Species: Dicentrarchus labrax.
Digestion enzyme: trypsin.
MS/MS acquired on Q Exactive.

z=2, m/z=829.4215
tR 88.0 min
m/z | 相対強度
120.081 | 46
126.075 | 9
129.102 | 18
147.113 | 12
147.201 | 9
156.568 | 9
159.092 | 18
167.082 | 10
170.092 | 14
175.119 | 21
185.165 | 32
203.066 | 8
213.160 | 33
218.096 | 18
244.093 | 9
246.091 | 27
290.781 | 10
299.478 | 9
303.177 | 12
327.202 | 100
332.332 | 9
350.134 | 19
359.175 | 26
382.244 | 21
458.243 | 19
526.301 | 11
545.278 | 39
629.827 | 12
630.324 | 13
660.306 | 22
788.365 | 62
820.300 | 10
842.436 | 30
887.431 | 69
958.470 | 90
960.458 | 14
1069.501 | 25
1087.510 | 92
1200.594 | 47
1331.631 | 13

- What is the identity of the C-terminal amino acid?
  Arginine, i.e. R.

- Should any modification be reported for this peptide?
  No reportable modification.

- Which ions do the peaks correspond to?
  175.12 y1; 303.18 y2; 545.28 y4; 660.31 y5; 788.37 y6; 887.43 y7; 958.47 y8; 1087.51 y9; 1200.59 y10; 1331.63 y11; 213.16 b2; 327.20 b3; 458.24 b4; 1069.50 y9-H2O; 185.17 a2; 218.10 internal NM-CO; 244.09 internal QD; 246.09 internal NM; 359.18 internal NML

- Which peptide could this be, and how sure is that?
  LVNMLEAVQDNQQR
Match probability: 99%

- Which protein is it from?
  Caveolae associated protein 2a (cavin2a, A0A8P4K539), residues 88 to 101.

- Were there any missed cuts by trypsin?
  Zero missed sites.